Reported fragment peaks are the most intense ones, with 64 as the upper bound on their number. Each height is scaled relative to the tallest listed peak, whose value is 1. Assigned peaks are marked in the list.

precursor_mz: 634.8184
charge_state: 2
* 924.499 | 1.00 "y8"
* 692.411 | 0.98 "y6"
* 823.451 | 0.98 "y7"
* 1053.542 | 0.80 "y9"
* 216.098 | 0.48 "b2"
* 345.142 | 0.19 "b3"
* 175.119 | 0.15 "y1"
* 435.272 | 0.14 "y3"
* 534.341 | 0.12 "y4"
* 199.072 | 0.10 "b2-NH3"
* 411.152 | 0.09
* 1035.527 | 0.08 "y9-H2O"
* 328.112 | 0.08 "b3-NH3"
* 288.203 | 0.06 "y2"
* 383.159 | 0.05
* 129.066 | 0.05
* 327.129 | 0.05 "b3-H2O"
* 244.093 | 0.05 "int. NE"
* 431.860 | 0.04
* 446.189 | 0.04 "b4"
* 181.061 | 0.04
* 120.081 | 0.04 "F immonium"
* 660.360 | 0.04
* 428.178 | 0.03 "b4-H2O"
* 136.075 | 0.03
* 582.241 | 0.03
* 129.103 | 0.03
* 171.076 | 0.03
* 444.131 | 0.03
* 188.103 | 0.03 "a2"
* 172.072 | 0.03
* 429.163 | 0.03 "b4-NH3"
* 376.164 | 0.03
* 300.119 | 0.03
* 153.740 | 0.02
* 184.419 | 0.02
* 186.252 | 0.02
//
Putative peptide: TNETMGTVFIR, confident
Mods: none | Monoisotopic mass: 1267.6231 Da | Precursor error: -0.6 ppm | Share of listed intensity explained: 90% | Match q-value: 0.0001 | Stretches of unproven order: T1-N2, G6-T7

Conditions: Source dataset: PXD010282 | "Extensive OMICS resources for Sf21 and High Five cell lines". Species in the dataset: Spodoptera frugiperda and Trichoplusia ni. Sample details: strain: High Five; material: cells; extract: tryptic peptides, high pH reversed-phase prefractionated; method: MaxQuant Andromeda peak list, HCD FTMS. Protein digestion was performed with trypsin. Peaks come from MaxQuant's processed lists, in which most multiply charged fragments are given as 1+.